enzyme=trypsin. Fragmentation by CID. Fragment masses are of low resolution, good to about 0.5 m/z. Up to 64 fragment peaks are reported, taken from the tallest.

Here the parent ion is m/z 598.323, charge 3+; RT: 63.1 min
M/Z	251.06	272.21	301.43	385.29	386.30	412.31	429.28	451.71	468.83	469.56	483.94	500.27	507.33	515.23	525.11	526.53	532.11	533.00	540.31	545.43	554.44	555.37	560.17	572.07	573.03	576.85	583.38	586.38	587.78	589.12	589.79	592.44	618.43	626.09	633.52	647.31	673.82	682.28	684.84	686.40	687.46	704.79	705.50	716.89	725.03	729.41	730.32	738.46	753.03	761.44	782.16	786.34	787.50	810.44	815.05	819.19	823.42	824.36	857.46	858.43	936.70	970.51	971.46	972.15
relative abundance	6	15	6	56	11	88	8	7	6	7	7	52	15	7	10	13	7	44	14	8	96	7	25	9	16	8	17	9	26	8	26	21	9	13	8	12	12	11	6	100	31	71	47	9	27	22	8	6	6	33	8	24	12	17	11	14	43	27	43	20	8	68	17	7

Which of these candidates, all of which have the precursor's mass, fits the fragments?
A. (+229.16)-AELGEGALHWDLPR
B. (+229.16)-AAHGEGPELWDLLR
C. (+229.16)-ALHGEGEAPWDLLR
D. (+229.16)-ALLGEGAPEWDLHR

A, namely (+229.16)-AELGEGALHWDLPR. The matched b and y ions number 21 for A, 3 for B, 3 for C and 3 for D.

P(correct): 0.99
Assignments: y2 +PR 272.21, y3 +L 385.29, y4 +D 500.27, y5 +W 686.40, y6 +H 823.42, y7²⁺ +L 468.83, y9²⁺ +GA 533.00, y11²⁺ +GE 626.09, y12²⁺ +L 682.28, b5 729.41, b6 +G 786.34, b7 +A 857.46, b7²⁺ 429.28, b8 +L 970.51, b9²⁺ +H 554.44, b10²⁺ +W 647.31, b11²⁺ +D 704.79, b12²⁺ +L 761.44, b9-H2O²⁺ 545.43, y6²⁺ or b2-H2O 412.31, precursor-H2O³⁺ 592.44, y3 13C 386.30, y5 13C 687.46, b5 13C 730.32, b6 13C 787.50, y6 13C 824.36, b7 13C 858.43, b8 13C 971.46